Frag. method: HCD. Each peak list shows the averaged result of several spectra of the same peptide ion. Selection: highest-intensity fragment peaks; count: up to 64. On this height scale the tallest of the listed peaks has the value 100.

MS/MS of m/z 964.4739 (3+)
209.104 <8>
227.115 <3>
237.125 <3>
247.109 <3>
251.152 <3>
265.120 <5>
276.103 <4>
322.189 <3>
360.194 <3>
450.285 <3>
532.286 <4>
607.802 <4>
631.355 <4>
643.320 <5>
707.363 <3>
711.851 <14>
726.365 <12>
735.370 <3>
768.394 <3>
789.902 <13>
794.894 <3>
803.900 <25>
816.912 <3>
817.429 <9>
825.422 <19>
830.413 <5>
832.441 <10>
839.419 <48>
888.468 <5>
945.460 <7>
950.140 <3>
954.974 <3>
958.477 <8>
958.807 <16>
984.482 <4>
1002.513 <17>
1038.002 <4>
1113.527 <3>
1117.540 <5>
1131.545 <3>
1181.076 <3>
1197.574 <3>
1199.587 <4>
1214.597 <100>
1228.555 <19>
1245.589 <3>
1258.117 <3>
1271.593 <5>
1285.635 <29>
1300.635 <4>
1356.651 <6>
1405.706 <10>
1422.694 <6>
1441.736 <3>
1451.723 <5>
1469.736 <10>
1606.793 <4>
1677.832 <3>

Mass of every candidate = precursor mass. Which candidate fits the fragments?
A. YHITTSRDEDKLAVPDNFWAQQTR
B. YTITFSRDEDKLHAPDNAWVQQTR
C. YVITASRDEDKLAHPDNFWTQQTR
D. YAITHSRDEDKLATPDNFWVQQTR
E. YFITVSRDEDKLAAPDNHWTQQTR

The answer is B, YTITFSRDEDKLHAPDNAWVQQTR. b and y ions with a match: 1 for A, 27 for B, 1 for C, 4 for D and 1 for E.

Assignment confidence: confident
Peak labels: y4 = 532.286, y5 = 631.355, y6 = 817.429, y7 = 888.468, y8 = 1002.513, y9 = 1117.540, y10 = 1214.597, y10^2 = 607.802, y11 = 1285.635, y11^2 = 643.320, y12 = 1422.694, y12^2 = 711.851, y13^2 = 768.394, y14^2 = 832.441, b2 = 265.120, b8 = 984.482, b9 = 1113.527, b10 = 1228.555, b11 = 1356.651, b12 = 1469.736, b12^2 = 735.370, b13 = 1606.793, b13^2 = 803.900, b14 = 1677.832, b14^2 = 839.419, b16^2 = 945.460, b18^2 = 1038.002, y10-NH3 = 1197.574, b2-H2O = 247.109, b3-H2O = 360.194, b12-H2O = 1451.723, b12-H2O^2 = 726.365, b13-H2O^2 = 794.894, b14-H2O^2 = 830.413, a2 = 237.125, a12 = 1441.736, prec-H2O^3 = 958.477, prec-NH3^3 = 958.807, HA internal = 209.104, LH internal = 251.152, LHA internal = 322.189, KLHA internal = 450.285